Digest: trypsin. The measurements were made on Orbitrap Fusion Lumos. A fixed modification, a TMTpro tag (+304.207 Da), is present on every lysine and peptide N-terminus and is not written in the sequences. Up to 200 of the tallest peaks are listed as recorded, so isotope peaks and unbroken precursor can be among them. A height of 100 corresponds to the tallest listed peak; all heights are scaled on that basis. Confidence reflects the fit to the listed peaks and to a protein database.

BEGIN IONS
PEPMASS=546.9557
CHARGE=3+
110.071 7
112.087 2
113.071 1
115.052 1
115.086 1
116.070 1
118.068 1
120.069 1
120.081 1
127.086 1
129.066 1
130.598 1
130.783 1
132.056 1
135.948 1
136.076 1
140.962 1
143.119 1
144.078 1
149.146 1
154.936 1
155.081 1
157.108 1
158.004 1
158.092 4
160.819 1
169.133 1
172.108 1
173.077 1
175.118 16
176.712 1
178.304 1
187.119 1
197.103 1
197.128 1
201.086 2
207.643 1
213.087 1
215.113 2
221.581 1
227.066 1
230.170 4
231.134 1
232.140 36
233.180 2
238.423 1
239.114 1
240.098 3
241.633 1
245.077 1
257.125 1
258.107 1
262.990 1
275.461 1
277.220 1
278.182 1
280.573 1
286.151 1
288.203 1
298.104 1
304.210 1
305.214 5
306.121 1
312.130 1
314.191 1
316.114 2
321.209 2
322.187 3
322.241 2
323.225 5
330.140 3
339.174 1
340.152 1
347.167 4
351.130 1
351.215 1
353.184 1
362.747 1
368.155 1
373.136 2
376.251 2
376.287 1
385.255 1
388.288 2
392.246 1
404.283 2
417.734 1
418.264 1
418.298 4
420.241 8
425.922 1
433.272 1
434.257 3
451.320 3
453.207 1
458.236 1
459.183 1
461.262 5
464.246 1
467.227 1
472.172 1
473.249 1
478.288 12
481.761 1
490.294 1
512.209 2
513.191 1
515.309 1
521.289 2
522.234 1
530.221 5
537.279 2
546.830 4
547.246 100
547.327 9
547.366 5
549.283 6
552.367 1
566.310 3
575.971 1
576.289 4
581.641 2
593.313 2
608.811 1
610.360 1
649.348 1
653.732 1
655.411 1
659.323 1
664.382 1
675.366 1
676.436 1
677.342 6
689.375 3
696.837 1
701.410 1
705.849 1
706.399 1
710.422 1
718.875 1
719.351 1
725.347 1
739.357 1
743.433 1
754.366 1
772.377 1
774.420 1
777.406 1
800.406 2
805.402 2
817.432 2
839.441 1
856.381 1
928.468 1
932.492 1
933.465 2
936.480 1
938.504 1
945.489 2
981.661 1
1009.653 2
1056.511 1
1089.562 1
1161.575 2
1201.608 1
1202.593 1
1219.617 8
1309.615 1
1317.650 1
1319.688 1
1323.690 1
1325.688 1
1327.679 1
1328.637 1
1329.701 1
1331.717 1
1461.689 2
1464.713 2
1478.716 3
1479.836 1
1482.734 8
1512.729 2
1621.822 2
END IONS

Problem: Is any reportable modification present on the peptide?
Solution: No, there is none to report.

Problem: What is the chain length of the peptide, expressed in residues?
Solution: Its length is 10 residues.

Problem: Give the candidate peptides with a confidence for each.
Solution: DEQQQLDFRR 0.99

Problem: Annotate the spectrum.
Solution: 112.087 [imm R-NH3], 120.081 [imm F], 157.108 [y1-H2O], 158.092 [y1-NH3], 175.118 [y1], 231.134 [y3-NH3^2], 305.214 [cleaved tag], 314.191 [y2-NH3], 392.246 [a1], 417.734 [y6^2], 420.241 [b1], 461.262 [y3-NH3], 473.249 [y7-NH3^2], 478.288 [y3], 481.761 [y7^2], 521.289 [a2], 537.279 [y8-NH3^2], 549.283 [b2], 576.289 [y4-NH3], 593.313 [y4], 649.348 [a3], 677.342 [b3], 689.375 [y5-NH3], 706.399 [y5], 777.406 [a4], 805.402 [b4], 817.432 [y6-NH3], 933.465 [b5], 945.489 [y7-NH3], 1161.575 [b7], 1201.608 [y9-H2O], 1202.593 [y9-NH3], 1219.617 [y9]